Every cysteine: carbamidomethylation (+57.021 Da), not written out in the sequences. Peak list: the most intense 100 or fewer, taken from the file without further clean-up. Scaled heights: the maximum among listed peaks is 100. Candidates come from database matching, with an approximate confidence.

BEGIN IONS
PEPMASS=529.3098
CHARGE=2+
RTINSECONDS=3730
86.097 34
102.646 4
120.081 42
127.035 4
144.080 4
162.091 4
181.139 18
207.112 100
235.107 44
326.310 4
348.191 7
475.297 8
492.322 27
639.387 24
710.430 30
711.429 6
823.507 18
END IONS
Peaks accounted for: 710.430: y6; 823.507: y7 +L; 235.107: b2 +YA; 348.191: b3 +L; 207.112: a2; 86.097: immonium L/I; 711.429: y6 iso1
Hits:
#1 YALKHGQLK - 0.85
PTMs: none
Chemical formula: C49H80N14O12
Theoretical neutral mass: 1056.6080 Da
Protein match: Homeobox and leucine zipper protein Homez (HOMEZ, Q8IX15)
Location: 409-417
Organism: Homo sapiens
Neutral mass: 1056.605 Da

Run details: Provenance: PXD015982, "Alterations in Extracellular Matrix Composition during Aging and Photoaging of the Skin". The sample derives from Homo sapiens. Conditions of this sample: material: skin, forearm (sun-exposed). Enzyme used for proteolysis: trypsin. The instrument was LTQ Orbitrap Velos.